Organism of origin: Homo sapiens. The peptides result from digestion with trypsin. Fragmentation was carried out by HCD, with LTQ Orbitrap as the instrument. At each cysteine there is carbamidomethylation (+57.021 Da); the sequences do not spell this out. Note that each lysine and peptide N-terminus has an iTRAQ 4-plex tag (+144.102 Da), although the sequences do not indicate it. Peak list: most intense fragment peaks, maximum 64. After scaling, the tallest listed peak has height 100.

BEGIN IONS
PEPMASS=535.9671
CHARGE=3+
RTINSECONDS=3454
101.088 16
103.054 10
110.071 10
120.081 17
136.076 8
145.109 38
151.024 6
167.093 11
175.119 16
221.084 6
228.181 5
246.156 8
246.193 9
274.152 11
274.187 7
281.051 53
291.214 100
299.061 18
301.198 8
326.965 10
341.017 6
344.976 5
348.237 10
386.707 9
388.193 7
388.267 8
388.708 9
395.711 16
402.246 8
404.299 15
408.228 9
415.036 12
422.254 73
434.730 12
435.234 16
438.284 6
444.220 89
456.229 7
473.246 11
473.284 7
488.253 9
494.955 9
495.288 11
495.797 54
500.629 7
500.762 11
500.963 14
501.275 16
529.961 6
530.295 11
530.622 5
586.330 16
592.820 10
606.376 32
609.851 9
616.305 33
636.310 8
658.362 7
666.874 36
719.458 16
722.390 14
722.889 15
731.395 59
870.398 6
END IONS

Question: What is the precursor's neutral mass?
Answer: Mass (neutral) 1604.879 Da, computed as (m/z − 1.00728) × 3.

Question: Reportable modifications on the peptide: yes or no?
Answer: None.

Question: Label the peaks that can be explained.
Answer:
291.214: y1+
422.254: y2+
606.376: y4+
719.458: y5+
495.797: y7++
609.851: y9++
666.874: y10++
274.152: b1+
388.193: b2+
501.275: b3+
616.305: b4+
386.707: b5++
444.220: b6++
500.762: b7++
592.820: b9++
274.187: y1-NH3+
658.362: y10-NH3++
870.398: b6-NH3+
246.156: a1+
473.284: a3+
529.961: prec-H2O+++
530.295: prec-NH3+++
145.109: tag ion

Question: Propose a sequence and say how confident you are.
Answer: ENLDRDIALMK, firm, 99%

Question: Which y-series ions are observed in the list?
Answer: y1, y2, y4, y5, y7, y9 and y10.

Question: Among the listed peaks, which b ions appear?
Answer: b1, b2, b3, b4, b5, b6, b7 and b9.

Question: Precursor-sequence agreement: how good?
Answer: Computed m/z 535.9673, giving -0.3 ppm error.